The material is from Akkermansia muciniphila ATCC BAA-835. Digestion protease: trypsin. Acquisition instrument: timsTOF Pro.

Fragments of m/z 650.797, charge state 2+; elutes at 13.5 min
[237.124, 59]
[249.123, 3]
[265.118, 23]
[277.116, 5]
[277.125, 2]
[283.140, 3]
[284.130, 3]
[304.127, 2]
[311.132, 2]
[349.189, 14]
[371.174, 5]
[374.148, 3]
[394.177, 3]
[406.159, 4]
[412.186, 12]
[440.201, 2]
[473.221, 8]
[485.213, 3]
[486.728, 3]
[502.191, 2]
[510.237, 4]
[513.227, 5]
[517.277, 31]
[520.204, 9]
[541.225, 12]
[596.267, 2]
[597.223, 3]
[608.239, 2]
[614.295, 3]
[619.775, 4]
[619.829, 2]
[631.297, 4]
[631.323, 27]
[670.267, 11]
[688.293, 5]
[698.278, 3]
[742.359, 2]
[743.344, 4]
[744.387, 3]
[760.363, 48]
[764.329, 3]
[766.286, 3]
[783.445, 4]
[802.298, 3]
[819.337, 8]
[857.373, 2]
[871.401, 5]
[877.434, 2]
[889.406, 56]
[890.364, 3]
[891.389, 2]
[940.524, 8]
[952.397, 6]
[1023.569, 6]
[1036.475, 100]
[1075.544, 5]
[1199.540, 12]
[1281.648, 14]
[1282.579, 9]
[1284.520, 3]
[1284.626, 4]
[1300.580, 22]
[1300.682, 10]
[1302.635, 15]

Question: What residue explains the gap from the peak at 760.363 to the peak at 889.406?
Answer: Spacing 129.043 -> glutamate (E), residue mass 129.043.

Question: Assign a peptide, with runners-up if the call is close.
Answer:
1. TYFEENPAMAK [99%]

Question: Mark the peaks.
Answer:
1036.475	y9
237.124	a2
889.406	y8
760.363	y7
517.277	y5
631.323	y6
265.118	b2
1300.580	p
349.189	y3
1199.540	y10
412.186	b3
541.225	b4
670.267	b5
520.204	int(FEEN)
952.397	b8
371.174	int(PAMA)
871.401	y8-H2O
277.116	int(FE)
406.159	int(FEE)
743.344	y7-NH3
249.123	int(FE-CO)
394.177	b3-H2O
614.295	y6-NH3
283.140	int(NPA)
742.359	y7-H2O

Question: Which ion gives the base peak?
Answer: Ion: y9. m/z: 1036.475. Corresponds to the last 9 residues (FEENPAMAK), charge 1+.

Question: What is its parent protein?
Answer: DNA gyrase subunit B (gyrB, B2URM5), residues 390 to 400.